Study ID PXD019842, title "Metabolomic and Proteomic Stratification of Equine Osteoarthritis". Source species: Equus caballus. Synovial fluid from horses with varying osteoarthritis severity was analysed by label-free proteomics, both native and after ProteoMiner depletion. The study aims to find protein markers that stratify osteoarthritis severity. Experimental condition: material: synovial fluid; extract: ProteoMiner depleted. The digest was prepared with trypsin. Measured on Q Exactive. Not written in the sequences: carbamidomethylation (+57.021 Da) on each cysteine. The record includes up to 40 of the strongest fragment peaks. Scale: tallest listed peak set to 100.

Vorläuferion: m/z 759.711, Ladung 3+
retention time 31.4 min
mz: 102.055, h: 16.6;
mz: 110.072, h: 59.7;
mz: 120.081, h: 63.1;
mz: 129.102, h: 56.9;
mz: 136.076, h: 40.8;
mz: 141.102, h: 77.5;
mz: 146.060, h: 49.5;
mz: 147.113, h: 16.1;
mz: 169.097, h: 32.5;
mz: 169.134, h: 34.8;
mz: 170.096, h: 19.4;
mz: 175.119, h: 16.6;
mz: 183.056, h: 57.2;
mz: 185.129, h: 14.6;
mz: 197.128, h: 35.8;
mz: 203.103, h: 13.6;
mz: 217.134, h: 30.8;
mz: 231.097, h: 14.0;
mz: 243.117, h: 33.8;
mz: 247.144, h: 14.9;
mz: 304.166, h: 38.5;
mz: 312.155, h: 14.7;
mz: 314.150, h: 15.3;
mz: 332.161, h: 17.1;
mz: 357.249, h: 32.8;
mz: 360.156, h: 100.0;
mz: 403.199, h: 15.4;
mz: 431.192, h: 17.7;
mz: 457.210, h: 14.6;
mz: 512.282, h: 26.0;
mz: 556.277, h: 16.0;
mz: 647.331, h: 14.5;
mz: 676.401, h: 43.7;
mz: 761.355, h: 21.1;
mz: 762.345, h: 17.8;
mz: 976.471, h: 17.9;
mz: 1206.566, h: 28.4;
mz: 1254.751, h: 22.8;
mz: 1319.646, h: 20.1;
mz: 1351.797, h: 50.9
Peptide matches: {"W(+31.99)LAPFDPVLTETDTFHLDK": 0.90}
PTMs: dioxidation on W1
Molecular formula: C106H153N23O33
Matched intensity: 46%
Backbone bonds with an ion: 8 of 18
Measured neutral mass: 2276.111 Da
Order taken from the database: W1-L2, P4-D6, P7-V8, T10-E11, T12-F15, H16-D18
Fragment annotation: y1 147.113; y4 512.282; y8 976.471; y10 1206.566; y11 1319.646; b2 332.161; b3 403.199; b6 762.345; y1-H2O 129.102; b2-H2O 314.150; a2 304.166; internal DPV 312.155; internal PFD 360.156; internal APFD 431.192; internal PFDP 457.210; internal PFDPV 556.277; imm E 102.055; imm H 110.072; imm F 120.081